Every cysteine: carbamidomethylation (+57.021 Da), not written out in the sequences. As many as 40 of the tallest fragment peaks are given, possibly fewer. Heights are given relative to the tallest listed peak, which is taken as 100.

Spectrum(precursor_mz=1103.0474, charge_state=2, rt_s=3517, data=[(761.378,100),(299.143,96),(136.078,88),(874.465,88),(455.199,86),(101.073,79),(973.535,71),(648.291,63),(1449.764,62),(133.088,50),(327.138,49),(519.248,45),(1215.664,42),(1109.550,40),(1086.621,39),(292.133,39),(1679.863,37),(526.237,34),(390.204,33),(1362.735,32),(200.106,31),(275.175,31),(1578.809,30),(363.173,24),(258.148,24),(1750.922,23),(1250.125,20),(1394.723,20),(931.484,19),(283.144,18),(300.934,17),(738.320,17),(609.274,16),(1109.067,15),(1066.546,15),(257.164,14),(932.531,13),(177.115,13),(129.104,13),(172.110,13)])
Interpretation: YYQATESFEIVILEEDQK
Conf.: 0.99
Modified residues: none
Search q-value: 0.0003
Protein match: DUF1797 domain-containing protein (ykuJ, A0A1D2KYE3)
Organism: Brochothrix thermosphacta
Peaks accounted for:
- 275.175: y2 +QK
- 390.204: y3 +D
- 519.248: y4 +E
- 648.291: y5 +E
- 761.378: y6 +L
- 874.465: y7 +I
- 973.535: y8 +V
- 1086.621: y9 +I
- 1215.664: y10 +E
- 1362.735: y11 +F
- 1449.764: y12 +S
- 1578.809: y13 +E
- 1679.863: y14 +T
- 327.138: b2 +YY
- 455.199: b3 +Q
- 526.237: b4 +A
- 129.104: y1-H2O
- 257.164: y2-H2O
- 258.148: y2-NH3
- 609.274: b5-H2O
- 738.320: b6-H2O
- 299.143: a2
- 172.110: int QA-CO
- 200.106: int QA
- 292.133: int YQ
- 363.173: int YQA
- 101.073: immonium Q
- 136.078: immonium Y

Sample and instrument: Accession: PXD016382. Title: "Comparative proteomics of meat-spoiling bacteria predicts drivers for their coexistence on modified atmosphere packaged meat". The sample: material: bacterial cells; medium: meat simulation medium; time: exponential growth phase. Protein digestion was performed with trypsin. Note that the data were acquired on Q Exactive HF-X with HCD fragmentation.